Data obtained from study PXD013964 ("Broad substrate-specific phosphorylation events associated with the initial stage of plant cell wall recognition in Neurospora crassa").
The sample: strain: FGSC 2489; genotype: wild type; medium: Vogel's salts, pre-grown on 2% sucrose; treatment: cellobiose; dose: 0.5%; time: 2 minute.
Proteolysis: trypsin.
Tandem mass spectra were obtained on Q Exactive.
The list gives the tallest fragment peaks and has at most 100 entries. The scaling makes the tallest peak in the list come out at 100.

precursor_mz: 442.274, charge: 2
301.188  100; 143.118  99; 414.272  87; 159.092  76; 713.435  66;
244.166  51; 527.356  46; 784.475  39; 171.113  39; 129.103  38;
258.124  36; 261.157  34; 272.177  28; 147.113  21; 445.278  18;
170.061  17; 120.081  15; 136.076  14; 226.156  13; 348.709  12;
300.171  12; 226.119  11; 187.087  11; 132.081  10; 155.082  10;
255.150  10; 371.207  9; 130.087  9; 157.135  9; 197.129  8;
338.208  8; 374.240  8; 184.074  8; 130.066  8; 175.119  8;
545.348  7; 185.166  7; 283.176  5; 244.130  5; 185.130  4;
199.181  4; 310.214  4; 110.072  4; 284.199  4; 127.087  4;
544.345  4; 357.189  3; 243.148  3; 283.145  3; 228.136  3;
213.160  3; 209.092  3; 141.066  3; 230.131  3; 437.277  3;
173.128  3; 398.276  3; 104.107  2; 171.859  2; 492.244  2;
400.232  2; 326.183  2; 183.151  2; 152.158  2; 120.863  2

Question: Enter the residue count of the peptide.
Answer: Peptide length = 8 residues.

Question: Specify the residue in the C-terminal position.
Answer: Lysine, symbol K.

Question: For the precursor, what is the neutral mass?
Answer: 882.533 Da, obtained as 2 × (m/z − 1.00728).

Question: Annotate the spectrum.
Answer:
| m/z | ion |
|---|---|
| 147.11 | y1 +K |
| 244.17 | y2 +P |
| 301.19 | y3 +G |
| 414.27 | y4 +L |
| 527.36 | y5 +I |
| 713.44 | y6 +W |
| 784.48 | y7 +A |
| 171.11 | b2 +VA |
| 357.19 | b3 +W |
| 129.10 | y1-H2O |
| 130.09 | y1-NH3 |
| 226.16 | y2-H2O |
| 283.18 | y3-H2O |
| 348.71 | y6-NH3++ |
| 143.12 | a2 |
| 127.09 | int. GP-CO |
| 155.08 | int. GP |
| 230.13 | int. AW-CO |
| 258.12 | int. AW |
| 272.18 | int. WI-CO |
| 284.20 | int. ILG |
| 300.17 | int. WI |
| 371.21 | int. AWI |
| 159.09 | imm W |

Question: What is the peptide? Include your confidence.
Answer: {"VAWILGPK": "99%"}

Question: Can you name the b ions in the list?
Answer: b2 and b3.